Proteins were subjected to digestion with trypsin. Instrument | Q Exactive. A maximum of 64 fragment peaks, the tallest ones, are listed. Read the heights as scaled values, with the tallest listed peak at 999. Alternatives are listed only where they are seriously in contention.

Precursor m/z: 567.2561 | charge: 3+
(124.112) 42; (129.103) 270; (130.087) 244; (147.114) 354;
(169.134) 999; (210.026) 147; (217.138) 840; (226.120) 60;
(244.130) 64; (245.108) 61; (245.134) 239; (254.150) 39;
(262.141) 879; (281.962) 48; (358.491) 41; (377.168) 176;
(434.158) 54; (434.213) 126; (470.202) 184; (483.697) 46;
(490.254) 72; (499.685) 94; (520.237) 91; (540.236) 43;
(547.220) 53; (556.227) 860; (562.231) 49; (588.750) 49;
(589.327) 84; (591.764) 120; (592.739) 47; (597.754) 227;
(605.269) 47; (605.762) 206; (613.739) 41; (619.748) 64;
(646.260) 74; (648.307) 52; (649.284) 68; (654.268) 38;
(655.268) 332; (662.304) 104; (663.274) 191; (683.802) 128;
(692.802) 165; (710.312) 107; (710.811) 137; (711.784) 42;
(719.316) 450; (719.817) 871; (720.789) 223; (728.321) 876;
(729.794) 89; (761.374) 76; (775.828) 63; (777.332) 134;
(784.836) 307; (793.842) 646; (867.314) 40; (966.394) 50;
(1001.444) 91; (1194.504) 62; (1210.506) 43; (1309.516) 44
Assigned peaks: 147.114 y1, 262.141 y2, 377.168 y3, 490.254 y4, 589.327 y5, 761.374 y7, 592.739 y11++, 649.284 y12++, 692.802 y13++, 728.321 y14++, 793.842 y15++, 245.134 b2, 1210.506 b12, 129.103 y1-H2O, 130.087 y1-NH3, 244.130 y2-H2O, 683.802 y13-H2O++, 719.316 y14-H2O++, 719.817 y14-NH3++, 784.836 y15-H2O++, 217.138 a2
Best hit: LMASLAAQDGDVIDDK and a calcium ion in place of two protons (+37.947 Da), position not fixed by the fragments
Estimated probability: 0.90
Measured neutral mass: 1698.746 Da